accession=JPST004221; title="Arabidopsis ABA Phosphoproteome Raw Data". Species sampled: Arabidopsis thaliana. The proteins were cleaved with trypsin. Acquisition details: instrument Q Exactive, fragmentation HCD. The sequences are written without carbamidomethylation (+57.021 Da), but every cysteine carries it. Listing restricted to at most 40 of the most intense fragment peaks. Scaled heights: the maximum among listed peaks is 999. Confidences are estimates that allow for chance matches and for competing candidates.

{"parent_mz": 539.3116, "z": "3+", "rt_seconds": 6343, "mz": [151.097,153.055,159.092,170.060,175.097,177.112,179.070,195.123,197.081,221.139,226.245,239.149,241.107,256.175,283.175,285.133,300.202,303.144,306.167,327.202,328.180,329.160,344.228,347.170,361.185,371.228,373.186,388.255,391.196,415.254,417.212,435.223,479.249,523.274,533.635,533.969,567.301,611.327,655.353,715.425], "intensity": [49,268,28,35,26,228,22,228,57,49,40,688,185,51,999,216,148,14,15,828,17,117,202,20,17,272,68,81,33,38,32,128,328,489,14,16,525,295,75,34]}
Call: WPAKSAQFVLDLLK, 60%
Measured neutral mass: 1614.913 Da
Interpreted peaks:
  715.425 y13 2+
  159.092 imm. W
  533.969 prec-NH3 3+ isotope
  533.635 prec-NH3 3+